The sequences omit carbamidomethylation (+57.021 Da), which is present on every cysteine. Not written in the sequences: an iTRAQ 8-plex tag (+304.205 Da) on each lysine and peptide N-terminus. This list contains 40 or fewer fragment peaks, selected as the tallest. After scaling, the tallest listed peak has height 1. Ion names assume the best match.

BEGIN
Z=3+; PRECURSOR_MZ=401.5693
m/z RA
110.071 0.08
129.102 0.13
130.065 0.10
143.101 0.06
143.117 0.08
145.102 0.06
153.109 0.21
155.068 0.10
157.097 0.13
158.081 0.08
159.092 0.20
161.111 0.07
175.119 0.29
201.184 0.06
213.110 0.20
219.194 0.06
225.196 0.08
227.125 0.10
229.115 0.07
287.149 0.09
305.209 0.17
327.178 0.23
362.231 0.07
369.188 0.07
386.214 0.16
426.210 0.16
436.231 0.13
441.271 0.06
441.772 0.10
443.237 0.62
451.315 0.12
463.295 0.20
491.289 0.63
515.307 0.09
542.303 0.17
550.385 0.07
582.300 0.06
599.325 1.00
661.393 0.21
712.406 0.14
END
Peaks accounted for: int. GV-CO (129.102) | int. GV (157.097) | Imm-W (159.092) | y(1) (175.119) | y(3)-NH3 (369.188) | y(3) (386.214) | y(4)-NH3 (426.210) | y(4) (443.237) | a(1) (463.295) | b(1) (491.289) | y(5) (542.303) | y(6)-NH3 (582.300) | y(6) (599.325) | b(3) (661.393) | y(7) (712.406)
Hits:
1. WIGVGPNR: confident
Modifications: only the fixed ones
Theoretical neutral mass: 1201.6874 Da
Precursor mass error: -1.1 ppm
Protein: Adenylosuccinate synthetase (PHATRDRAFT_26256, B7FUM7)
Protein positions: 500-507
Species: Phaeodactylum tricornutum
Observed mass: 1201.686 Da
Order not fixed by the main ion series: P6-N7

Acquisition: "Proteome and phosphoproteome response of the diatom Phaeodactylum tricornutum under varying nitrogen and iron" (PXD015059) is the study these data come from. This one is from Phaeodactylum tricornutum. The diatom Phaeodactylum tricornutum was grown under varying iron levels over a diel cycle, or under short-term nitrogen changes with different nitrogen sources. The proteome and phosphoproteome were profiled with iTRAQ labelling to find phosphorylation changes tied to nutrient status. Sample conditions: material: cells. enzyme=trypsin. Recorded on LTQ Orbitrap Velos.